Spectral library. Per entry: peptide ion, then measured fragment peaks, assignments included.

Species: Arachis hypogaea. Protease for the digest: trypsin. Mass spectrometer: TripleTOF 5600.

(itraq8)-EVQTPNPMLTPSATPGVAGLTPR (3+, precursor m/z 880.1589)
141.091 12
143.095 16
145.098 13
161.105 19
162.089 13
163.091 14
163.111 11
167.079 11
175.113 12
185.084 14
201.101 13
201.177 37
203.182 15
212.099 31
219.193 14
229.098 16
238.112 17
255.143 13 y2-NH3
256.129 19 int. PSA
272.169 18 y2
275.172 11
305.213 16 whole tag
342.179 13
424.292 15
434.255 56 b1
451.307 11
452.274 23
527.280 15
533.318 44 b2
533.342 13
535.804 11
543.333 11 y5
614.374 20 y6
661.365 18
661.387 43 b3
663.367 10
744.411 11 b4-H2O
744.438 16
762.429 68 b4
762.458 23
770.474 10
867.511 68 y9
867.543 45
966.512 14
973.495 20
973.536 100 b6
973.568 42
1070.566 13 b7
1072.592 11
1126.629 14 y12
1179.654 12
1201.624 11 b8
1202.644 13
1223.684 83 y13
1223.736 54
1307.647 17
1307.667 22
1307.696 20 y14-NH3
1308.625 19
1314.719 11 b9
1324.767 21
1454.705 22
1454.747 19
1757.901 35
Match probability: 99%

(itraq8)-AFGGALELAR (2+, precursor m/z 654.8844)
110.068 2
136.071 2
141.092 2
143.098 4
145.098 3
147.105 2
158.090 2 y1-NH3
159.087 2
175.116 9 y1
201.181 9
203.179 3
205.192 2
219.189 5
221.192 2
229.126 2 y2-NH3
243.136 2
246.150 2
259.094 2
288.196 2
304.226 2
305.208 2
342.222 2
359.238 5 y3
376.249 14 b1
451.315 4
451.330 2
471.267 2
488.286 3 y4
523.308 3 b2
549.282 2
637.391 2
662.374 2
708.399 4 b5
729.432 2 y7
745.438 1
786.434 3 y8
786.461 8
821.511 2
872.527 2
920.452 2
933.523 18 y9
933.561 4
950.513 3 b7
950.548 3
986.542 2
1004.563 36
1004.600 11
1004.625 2
1005.537 6
1006.554 2
1088.576 2
1090.572 3
1090.615 1
1091.595 2
1145.659 2
1160.675 2
1161.648 2
1162.666 3
1163.714 2
1164.635 2
1164.678 2
1166.641 2
1166.729 2
1308.759 100 precursor
Match probability: 99%

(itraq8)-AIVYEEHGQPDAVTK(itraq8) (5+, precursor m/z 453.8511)
110.065 53
136.068 45
138.032 18
141.092 13
143.093 12
143.103 17
145.103 13
147.106 14
201.179 50
203.179 24
213.083 20
219.185 25
304.228 14
305.137 6
305.197 65
305.211 11 whole tag
323.141 11
323.216 16
348.255 6 a1
358.157 7
375.255 10
376.248 100 b1
399.161 7
404.266 12
420.247 9
451.315 51 y1
451.341 7
452.195 7
462.340 7
476.255 6
489.325 35 b2
492.310 6
504.232 5
510.306 6
534.365 5 y2-H2O
547.355 6
548.327 5
549.348 7
552.357 29 y2
552.380 13
559.246 5
577.274 6
588.404 24 b3
590.327 5
598.242 5
599.310 6
600.262 6
601.333 9
618.346 5
627.366 5
633.283 13
667.374 5
717.310 5
744.313 5
754.409 5
843.394 6
880.510 12 b5
956.487 6
1009.578 9
1123.661 6
1239.618 5
1265.815 5
1331.704 10 b9
1543.799 11 b11
Match probability: 99%